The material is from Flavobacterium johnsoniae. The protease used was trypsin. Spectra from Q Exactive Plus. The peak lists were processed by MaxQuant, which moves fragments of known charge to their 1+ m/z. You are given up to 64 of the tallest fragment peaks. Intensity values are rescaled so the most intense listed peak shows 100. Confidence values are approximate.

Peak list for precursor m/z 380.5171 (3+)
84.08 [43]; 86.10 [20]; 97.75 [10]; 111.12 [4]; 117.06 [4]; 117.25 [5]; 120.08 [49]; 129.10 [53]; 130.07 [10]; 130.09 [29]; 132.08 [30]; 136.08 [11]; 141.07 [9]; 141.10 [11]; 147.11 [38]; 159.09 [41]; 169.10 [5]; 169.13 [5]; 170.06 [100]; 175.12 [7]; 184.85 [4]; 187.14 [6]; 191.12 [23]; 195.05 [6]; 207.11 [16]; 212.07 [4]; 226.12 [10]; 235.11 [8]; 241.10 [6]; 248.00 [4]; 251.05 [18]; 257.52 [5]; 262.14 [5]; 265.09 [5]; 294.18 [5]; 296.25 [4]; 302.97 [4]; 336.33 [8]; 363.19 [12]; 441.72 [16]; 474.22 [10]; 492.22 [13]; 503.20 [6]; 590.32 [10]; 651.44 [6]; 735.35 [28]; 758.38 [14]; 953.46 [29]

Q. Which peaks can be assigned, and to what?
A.
ion	m/z
y1 +K	147.11
y2 +D	262.14
y3 +T	363.19
y4 +E	492.22
y6 +DK	735.35
y7++ +F	441.72
y8 +A	953.46
y1-H2O	129.10
y1-NH3	130.09
y4-H2O	474.22
imm. K-NH3	84.08
imm. F	120.08
imm. W	159.09

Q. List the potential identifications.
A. WAFDKETDK (prob. 0.99)

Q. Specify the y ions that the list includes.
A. y1, y2, y3, y4, y6, y7 and y8.

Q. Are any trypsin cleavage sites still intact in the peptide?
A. Yes, 1: after K5.

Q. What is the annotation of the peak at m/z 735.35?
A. It is y6 at m/z 735.35: the last 6 residues (DKETDK), charge 1+.

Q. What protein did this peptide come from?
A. Periplasmic chaperone PpiD (SAMN05444388_101527, A0A1M6QR55), residues 523 to 531.